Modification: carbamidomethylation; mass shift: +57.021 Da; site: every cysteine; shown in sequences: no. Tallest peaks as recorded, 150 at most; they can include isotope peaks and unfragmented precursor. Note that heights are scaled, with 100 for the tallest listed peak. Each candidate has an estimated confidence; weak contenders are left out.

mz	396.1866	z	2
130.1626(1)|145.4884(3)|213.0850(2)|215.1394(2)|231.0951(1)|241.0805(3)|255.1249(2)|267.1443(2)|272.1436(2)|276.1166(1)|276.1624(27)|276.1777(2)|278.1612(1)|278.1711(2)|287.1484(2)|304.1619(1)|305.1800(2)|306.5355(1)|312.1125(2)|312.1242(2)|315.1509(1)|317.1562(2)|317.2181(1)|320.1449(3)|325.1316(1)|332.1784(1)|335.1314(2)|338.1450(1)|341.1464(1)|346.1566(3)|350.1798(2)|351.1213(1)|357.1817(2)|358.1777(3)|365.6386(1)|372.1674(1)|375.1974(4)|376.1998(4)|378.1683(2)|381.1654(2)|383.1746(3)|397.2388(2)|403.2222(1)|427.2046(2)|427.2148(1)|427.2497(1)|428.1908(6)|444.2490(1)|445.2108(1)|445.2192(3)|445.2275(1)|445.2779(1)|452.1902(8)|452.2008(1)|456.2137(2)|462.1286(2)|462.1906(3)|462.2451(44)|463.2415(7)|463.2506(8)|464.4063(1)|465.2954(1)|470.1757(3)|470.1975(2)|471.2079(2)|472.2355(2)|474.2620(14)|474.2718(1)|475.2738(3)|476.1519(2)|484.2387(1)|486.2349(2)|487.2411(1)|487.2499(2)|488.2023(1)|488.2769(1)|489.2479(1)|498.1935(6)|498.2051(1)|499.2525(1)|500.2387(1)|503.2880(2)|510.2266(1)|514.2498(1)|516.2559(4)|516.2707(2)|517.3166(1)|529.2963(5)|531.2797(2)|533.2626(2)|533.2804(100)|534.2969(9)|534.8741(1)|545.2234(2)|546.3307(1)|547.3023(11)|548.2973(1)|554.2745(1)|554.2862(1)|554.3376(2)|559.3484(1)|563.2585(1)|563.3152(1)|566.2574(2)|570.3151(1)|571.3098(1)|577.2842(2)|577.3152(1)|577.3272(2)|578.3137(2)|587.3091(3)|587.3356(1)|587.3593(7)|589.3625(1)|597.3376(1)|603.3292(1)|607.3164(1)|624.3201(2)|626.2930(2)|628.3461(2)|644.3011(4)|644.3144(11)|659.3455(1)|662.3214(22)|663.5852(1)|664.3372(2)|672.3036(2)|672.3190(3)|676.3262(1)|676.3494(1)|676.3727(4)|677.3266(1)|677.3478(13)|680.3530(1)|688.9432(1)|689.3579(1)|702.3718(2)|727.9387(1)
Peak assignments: [(304.1619, "y2+"), (403.2222, "y3+"), (470.1975, "b5-H2O+"), (474.2718, "y4+"), (514.2498, "y5-NH3+"), (531.2797, "y5+"), (626.2930, "b6-H2O+"), (644.3144, "b6+"), (662.3214, "y6+")]
Match: EMGAVRE
Confidence in the match: 0.90
Runners-up: none close
Intensity explained: 9%
Precursor neutral mass: 790.359 Da
Peptide ends: one end was not made by the enzyme
Stretches of unproven order: none

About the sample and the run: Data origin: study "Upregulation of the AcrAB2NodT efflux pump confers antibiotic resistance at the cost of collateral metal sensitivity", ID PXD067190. Derived from Caulobacter vibrioides. Sample conditions: material: whole cells (total protein fraction). Proteins were proteolysed with trypsin. Data acquired on timsTOF Pro.